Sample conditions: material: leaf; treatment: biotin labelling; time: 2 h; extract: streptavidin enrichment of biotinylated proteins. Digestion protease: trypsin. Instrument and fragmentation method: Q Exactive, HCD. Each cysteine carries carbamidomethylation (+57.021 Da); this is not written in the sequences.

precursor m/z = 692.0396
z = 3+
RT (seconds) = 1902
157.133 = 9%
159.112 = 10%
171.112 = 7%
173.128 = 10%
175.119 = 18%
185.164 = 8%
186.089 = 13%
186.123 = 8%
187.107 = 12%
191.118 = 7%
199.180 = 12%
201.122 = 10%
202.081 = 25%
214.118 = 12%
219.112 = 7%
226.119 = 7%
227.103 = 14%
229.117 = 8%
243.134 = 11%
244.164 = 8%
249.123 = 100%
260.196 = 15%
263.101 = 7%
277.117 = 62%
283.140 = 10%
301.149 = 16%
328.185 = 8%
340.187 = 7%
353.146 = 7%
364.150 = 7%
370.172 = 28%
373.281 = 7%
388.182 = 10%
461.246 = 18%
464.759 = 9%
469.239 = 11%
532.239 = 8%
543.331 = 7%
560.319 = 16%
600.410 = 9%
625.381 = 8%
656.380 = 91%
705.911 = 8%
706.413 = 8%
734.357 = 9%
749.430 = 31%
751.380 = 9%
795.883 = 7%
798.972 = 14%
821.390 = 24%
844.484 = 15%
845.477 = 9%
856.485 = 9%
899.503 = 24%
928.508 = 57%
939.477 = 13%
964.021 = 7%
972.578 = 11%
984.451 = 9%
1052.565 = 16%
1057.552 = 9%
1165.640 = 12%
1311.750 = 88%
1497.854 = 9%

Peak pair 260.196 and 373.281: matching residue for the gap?
The spacing comes out at 113.085. That corresponds to leucine or isoleucine (L/I), residue mass 113.084.

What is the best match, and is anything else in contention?
FESNVSVPEIKEDQVLIK
P(correct): 99%

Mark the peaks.
* 159.11 = int. VS-CO
* 186.12 = int. NV-CO
* 187.11 = int. VS
* 202.08 = int. SN
* 214.12 = int. NV
* 227.10 = int. PE
* 243.13 = int. EI
* 249.12 = a2
* 260.20 = y2
* 277.12 = b2
* 283.14 = int. SNV-H2O
* 301.15 = int. SNV
* 340.19 = int. PEI
* 364.15 = b3
* 373.28 = y3
* 388.18 = int. SNVS
* 543.33 = y9++
* 600.41 = y5
* 656.38 = y11++
* 705.91 = y12++
* 706.41 = y12++ isotope
* 749.43 = y13++
* 798.97 = y14++
* 844.48 = y7
* 899.50 = y16++
* 964.02 = y17++
* 972.58 = y8
* 1311.75 = y11
* 1497.85 = y13

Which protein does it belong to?
2-methylene-furan-3-one reductase (LOC107761424, A0A1S3X5Z4, Nicotiana tabacum), residues 96 to 113.

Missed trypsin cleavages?
1 skipped, after K11.

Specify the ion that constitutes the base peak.
m/z 249.123 is assigned as a2, that is, the first 2 residues (FE), charge 1+, minus CO.

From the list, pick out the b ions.
b2 and b3.